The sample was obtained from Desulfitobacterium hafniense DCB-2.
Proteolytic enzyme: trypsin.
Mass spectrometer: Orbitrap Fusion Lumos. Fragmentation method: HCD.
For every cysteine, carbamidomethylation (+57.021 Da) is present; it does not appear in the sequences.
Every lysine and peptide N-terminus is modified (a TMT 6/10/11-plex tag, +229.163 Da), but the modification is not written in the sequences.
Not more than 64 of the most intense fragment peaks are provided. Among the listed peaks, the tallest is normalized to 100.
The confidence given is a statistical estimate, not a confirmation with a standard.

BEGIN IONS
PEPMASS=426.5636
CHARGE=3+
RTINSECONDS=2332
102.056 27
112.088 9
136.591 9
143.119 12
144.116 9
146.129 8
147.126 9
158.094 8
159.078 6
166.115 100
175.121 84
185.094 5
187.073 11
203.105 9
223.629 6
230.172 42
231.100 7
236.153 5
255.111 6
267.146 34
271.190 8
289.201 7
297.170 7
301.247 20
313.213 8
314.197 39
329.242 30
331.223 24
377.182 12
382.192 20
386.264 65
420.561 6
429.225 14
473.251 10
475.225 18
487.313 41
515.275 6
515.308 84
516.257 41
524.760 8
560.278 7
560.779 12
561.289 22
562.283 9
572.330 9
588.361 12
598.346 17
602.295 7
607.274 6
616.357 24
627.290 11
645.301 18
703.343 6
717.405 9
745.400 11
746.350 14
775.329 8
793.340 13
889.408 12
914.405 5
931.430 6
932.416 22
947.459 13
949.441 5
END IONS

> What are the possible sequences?
- VGETESDRR (firm, 99%)

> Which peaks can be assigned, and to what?
102.056 (imm. E), 112.088 (imm. R-NH3), 158.094 (y1-NH3), 159.078 (GE-CO internal), 166.115 (y2++), 175.121 (y1), 187.073 (GE internal), 203.105 (ET-CO internal), 223.629 (y3++), 230.172 (intact tag), 231.100 (ET internal), 267.146 (y4++), 301.247 (a1), 313.213 (y2-H2O), 314.197 (y2-NH3), 329.242 (b1), 331.223 (y2), 382.192 (y6++), 386.264 (b2), 420.561 (parent-H2O+++), 429.225 (y3-NH3), 475.225 (y8++), 487.313 (a3), 515.275 (y4-H2O), 515.308 (b3), 516.257 (y4-NH3), 588.361 (a4), 598.346 (b4-H2O), 616.357 (b4), 645.301 (y5-NH3), 717.405 (a5), 745.400 (b5), 746.350 (y6-NH3), 931.430 (y8-H2O), 932.416 (y8-NH3), 947.459 (b7), 949.441 (y8)

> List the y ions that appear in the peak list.
y1, y2, y3, y4, y6 and y8.

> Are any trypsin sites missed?
After R8; 1 in total.

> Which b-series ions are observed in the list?
b1, b2, b3, b4, b5 and b7.

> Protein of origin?
Flagellar M-ring protein (Dhaf_4150, B8FTR6), residues 121 to 129.